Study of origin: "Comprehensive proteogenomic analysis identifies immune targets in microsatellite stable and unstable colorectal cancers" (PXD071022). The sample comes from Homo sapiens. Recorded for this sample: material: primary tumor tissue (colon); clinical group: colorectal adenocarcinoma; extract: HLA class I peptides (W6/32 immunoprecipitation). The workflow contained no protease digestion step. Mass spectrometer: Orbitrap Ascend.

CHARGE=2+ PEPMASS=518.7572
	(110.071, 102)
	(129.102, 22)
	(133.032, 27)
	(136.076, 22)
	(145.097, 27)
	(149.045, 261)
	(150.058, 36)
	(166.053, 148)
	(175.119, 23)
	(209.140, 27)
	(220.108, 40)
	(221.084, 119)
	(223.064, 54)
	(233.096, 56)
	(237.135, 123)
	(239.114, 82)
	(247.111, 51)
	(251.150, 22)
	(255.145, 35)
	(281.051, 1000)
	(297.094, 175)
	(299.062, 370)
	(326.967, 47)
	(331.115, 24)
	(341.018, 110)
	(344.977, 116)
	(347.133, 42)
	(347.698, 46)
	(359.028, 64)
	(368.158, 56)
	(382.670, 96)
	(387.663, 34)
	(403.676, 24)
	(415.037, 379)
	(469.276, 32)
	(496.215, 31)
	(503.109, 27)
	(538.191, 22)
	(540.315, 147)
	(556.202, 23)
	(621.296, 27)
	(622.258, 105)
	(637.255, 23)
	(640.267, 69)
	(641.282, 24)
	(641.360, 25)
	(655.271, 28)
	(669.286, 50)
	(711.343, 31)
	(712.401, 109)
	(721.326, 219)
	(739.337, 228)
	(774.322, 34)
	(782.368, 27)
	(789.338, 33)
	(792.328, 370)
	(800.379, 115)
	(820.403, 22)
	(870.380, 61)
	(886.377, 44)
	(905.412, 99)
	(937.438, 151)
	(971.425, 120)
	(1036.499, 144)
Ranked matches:
1. VHEDSSHII, near certain, 99%
PTMs: none
Precursor error: +1.3 ppm
Backbone bonds with an ion: 6 of 8
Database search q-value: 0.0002
Measured neutral mass: 1035.500 Da
Fragment assignments: H immonium 110.071, a2 209.140, b2 237.135, b7-18^2+ 387.663, y4 469.276, b6-18 637.255, b6 655.271, b7-18 774.322, y7-18 782.368, b7 792.328, y7 800.379, b8 905.412, y8 937.438
Likely interfering peptide: THEQGSVMM[Oxidation], 2+, precursor 518.22. Ions: y1 166.053, b2 239.114, y2 297.094, b3 368.158, b4 496.215, b6 640.267, b7 739.337, b8 870.380